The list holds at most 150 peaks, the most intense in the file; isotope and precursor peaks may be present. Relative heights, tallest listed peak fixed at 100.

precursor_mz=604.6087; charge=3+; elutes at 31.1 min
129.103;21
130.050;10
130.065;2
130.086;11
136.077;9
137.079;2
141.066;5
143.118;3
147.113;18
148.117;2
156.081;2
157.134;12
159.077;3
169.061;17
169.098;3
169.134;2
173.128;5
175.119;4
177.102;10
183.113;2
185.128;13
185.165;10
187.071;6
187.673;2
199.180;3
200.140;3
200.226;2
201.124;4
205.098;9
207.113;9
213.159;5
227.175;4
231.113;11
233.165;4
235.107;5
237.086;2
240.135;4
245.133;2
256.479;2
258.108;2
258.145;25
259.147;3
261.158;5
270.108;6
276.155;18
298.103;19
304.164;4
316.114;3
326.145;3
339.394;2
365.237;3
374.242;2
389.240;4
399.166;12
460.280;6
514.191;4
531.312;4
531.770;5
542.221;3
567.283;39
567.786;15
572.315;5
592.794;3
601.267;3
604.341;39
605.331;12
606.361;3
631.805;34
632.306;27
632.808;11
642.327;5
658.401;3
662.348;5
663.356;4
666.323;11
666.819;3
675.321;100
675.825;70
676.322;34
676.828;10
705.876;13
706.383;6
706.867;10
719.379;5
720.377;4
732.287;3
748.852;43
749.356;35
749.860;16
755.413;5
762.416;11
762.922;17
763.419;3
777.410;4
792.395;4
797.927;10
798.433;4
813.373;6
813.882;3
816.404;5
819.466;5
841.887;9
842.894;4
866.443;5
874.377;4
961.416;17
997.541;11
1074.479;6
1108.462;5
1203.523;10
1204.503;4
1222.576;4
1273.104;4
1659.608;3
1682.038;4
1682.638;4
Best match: EGEFSEAREDMAALEK
Match confidence: secure
Modifications: none
Monoisotopic mass: 1810.8043 Da
Precursor mass error: -0.0 ppm
Share of listed intensity explained: 59%
Measured neutral mass: 1810.804 Da
Peak assignments: 147.113 [y1], 276.155 [y2], 389.240 [y3], 460.280 [y4], 531.312 [y5], 662.348 [y6], 531.770 [y9^2], 567.283 [y10^2], 631.805 [y11^2], 675.321 [y12^2], 748.852 [y13^2], 813.373 [y14^2], 841.887 [y15^2], 187.071 [b2], 316.114 [b3], 129.103 [y1-H2O], 130.086 [y1-NH3], 258.145 [y2-H2O], 169.061 [b2-H2O], 298.103 [b3-H2O], 732.287 [b7-H2O], 159.077 [a2], 157.134 [int AL-CO], 185.128 [int AL], 207.113 [int FS-CO], 235.107 [int FS], 148.117 [y1 isotope], 259.147 [y2-H2O isotope], 567.786 [y10^2 isotope], 632.306 [y11^2 isotope], 632.808 [y11^2 2nd isotope], 663.356 [y6 isotope], 675.825 [y12^2 isotope], 676.322 [y12^2 2nd isotope], 676.828 [y12^2 3rd isotope], 749.356 [y13^2 isotope], 749.860 [y13^2 2nd isotope]

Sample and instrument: Source organism: Homo sapiens. Recorded for this sample: run type: fraction series; strain: Hep3B; material: cells; health: hepatocellular carcinoma; method: Q Exactive, data-dependent LC-MS/MS; fraction: fraction 15. Fragmentation method: HCD.